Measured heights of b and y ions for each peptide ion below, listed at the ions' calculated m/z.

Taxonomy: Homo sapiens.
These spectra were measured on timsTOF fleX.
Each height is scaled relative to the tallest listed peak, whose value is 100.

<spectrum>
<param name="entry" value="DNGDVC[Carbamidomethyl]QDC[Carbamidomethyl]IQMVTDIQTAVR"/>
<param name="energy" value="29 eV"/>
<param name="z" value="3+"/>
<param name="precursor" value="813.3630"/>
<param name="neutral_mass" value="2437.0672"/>
<Mz>402.126 446.272 501.194 501.783 567.303 574.331 631.332 661.225 687.415 789.283 802.442 825.403 903.489 969.448 1002.558 1064.341 1133.598 1177.425 1261.657 1305.483 1436.524 1535.592</Mz>
<abundance>30 31 36 55 88 19 66 43 36 34 100 42 68 70 18 34 38 31 20 34 41 39</abundance>
<label>"b(4)" "y(4)" "b(5)" "y(9)²⁺" "y(10)²⁺" "y(5)" "y(11)²⁺" "b(6)" "y(6)" "b(7)" "y(7)" "y(14)²⁺" "y(8)" "y(16)²⁺" "y(9)" "b(9)" "y(10)" "b(10)" "y(11)" "b(11)" "b(12)" "b(13)"</label>
</spectrum>

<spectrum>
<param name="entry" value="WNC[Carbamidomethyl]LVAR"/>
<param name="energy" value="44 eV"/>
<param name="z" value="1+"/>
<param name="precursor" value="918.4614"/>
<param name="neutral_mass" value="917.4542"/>
<Mz>301.130 458.309 461.160 574.244 618.339 673.313</Mz>
<abundance>29 100 85 48 72 14</abundance>
<label>"b(2)" "y(4)" "b(3)" "b(4)" "y(5)" "b(5)"</label>
</spectrum>

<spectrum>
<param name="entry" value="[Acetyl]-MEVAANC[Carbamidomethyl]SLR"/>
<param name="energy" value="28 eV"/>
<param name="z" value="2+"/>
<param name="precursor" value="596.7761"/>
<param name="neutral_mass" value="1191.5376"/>
<Mz>303.101 402.169 473.206 535.266 649.309 720.346 791.383 890.451 1019.494</Mz>
<abundance>68 34 57 33 42 55 100 41 38</abundance>
<label>"b(2)" "b(3)" "b(4)" "y(4)" "y(5)" "y(6)" "y(7)" "y(8)" "y(9)"</label>
</spectrum>

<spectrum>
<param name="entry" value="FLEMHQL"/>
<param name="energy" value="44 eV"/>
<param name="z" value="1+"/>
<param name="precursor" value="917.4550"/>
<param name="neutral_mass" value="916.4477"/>
<Mz>261.160 390.202 397.219 528.260 657.302 658.302 786.360</Mz>
<abundance>65 78 94 50 71 100 70</abundance>
<label>"b(2)" "b(3)" "y(3)" "y(4)" "y(5)" "b(5)" "b(6)"</label>
</spectrum>

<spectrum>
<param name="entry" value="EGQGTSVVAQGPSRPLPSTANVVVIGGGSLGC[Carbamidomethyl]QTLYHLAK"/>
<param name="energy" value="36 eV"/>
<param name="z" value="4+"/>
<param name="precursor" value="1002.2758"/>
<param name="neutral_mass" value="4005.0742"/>
<Mz>315.130 659.299 781.393 782.908 829.405 837.935 1014.485</Mz>
<abundance>83 25 91 98 65 100 42</abundance>
<label>"b(3)" "b(7)" "y(15)²⁺" "b(16)²⁺" "b(9)" "y(16)²⁺" "b(11)"</label>
</spectrum>

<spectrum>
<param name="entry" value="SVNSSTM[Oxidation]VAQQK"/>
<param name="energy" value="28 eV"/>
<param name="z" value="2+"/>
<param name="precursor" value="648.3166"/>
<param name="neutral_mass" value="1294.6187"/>
<Mz>403.230 573.336 720.371 821.419 908.451</Mz>
<abundance>95 65 71 100 59</abundance>
<label>"y(3)" "y(5)" "y(6)" "y(7)" "y(8)"</label>
</spectrum>